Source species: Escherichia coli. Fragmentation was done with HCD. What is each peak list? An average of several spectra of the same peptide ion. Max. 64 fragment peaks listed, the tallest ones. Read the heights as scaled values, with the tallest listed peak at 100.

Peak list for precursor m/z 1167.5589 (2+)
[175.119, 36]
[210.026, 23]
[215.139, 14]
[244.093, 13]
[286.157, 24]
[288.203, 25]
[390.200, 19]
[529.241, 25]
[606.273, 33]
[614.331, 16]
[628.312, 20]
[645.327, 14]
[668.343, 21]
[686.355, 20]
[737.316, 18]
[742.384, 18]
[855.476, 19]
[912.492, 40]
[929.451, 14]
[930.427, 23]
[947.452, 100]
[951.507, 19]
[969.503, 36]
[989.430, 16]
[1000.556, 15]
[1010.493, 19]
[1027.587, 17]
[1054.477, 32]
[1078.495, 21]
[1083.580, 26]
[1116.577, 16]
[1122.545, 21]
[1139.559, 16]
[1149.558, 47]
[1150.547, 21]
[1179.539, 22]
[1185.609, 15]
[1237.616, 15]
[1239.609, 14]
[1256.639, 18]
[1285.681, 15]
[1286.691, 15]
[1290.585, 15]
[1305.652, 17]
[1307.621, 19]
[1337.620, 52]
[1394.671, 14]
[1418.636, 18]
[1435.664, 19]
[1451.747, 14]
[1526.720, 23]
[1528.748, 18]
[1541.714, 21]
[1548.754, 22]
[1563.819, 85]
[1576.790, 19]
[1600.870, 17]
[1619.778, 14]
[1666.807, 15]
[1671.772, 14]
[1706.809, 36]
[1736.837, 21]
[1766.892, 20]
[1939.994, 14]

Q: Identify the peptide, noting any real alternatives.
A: VWENVSALQQTMPLMSEKNE
Est. probability: 99%

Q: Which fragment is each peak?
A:
y(2)-H2O	244.09
b(2)	286.16
y(3)	390.20
b(4)	529.24
y(5)	606.27
b(5)	628.31
int PLMSEK	686.36
y(6)	737.32
y(8)-H2O	929.45
y(8)-NH3	930.43
y(8)	947.45
b(9)-NH3	1010.49
y(9)	1078.50
y(10)	1179.54
b(11)-NH3	1239.61
b(11)	1256.64
y(11)-NH3	1290.59
y(11)	1307.62
y(12)-NH3	1418.64
y(12)	1435.66
y(13)	1548.75
y(14)	1619.78
y(15)	1706.81

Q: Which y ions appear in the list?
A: y3, y5, y6, y8, y9, y10, y11, y12, y13, y14 and y15.